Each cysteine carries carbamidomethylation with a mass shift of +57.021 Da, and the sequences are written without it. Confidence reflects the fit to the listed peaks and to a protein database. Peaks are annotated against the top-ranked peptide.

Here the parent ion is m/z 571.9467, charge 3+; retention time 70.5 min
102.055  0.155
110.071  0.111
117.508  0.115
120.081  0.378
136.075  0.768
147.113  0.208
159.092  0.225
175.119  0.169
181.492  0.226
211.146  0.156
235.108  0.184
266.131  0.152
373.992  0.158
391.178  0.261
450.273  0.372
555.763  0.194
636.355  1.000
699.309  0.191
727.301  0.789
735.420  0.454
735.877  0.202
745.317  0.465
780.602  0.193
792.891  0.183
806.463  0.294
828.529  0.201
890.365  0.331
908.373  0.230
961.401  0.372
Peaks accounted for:
147.11  y1
450.27  y4
636.36  y5
735.42  y6
806.46  y7
735.88  y12^2
792.89  y13^2
745.32  b6
908.37  b7
727.30  b6-H2O
890.37  b7-H2O
961.40  b8-H2O
102.06  a1
235.11  int. YA
391.18  int. WFG
120.08  immonium F
136.08  immonium Y
159.09  immonium W
Potential peptides:
1. ENERSEYAVWFGVK 0.99
Mods: none | Elemental formula: C78H112N20O24 | Theoretical neutral mass: 1712.8158 Da | Matched intensity: 79% | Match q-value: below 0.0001 | Species: Toxoplasma gondii | Residues the ladder does not order: E3-E6, F11-V13

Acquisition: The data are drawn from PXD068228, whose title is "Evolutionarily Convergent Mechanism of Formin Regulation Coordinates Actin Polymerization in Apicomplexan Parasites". Species sampled: Toxoplasma gondii ME49. Experimental condition: strain: ME49; extract: in-gel tryptic digest. The digesting enzyme was trypsin. The peptides were measured on Orbitrap Eclipse.